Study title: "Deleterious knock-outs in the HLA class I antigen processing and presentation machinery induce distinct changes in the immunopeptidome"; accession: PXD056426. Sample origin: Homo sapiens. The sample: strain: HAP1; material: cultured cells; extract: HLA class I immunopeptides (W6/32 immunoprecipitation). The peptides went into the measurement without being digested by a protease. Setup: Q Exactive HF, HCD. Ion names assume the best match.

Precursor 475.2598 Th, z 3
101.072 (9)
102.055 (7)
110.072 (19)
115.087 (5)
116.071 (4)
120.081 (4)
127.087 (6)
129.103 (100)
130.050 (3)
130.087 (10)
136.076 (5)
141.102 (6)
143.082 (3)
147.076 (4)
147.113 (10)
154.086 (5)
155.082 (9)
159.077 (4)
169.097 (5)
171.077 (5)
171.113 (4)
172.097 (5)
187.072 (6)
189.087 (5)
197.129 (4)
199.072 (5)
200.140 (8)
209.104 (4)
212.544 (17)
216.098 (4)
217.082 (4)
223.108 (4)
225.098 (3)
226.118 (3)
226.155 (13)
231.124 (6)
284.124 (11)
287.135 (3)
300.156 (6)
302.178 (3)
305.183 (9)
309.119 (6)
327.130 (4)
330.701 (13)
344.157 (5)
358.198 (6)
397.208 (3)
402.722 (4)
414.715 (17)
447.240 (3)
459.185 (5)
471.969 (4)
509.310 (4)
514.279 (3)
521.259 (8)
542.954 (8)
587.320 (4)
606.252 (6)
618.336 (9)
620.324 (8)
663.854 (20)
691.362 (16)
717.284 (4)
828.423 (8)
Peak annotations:
102.055 imm E
110.072 imm H
116.071 y2-NH3++
127.087 a2
129.103 y1-H2O
130.087 y1-NH3
147.113 y1
155.082 b2
209.104 y4-NH3++
284.124 b3
300.156 internal GEL
305.183 y3
358.198 b7-H2O++
397.208 b4
402.722 b8++
414.715 y8++
514.279 y10++
521.259 y5
620.324 y6
663.854 y13++
691.362 y7
828.423 y8
ID: PGELAKHAVSEGTK (prob. 0.99)
Modifications: none
Formula: C61H102N18O21
Error: +7.6 ppm
Explained intensity: 55%
Cleavages seen: 10 of 13
Measured neutral mass: 1422.758 Da
Residues whose order the peaks leave open: A5-K6, S10-E11, G12-T13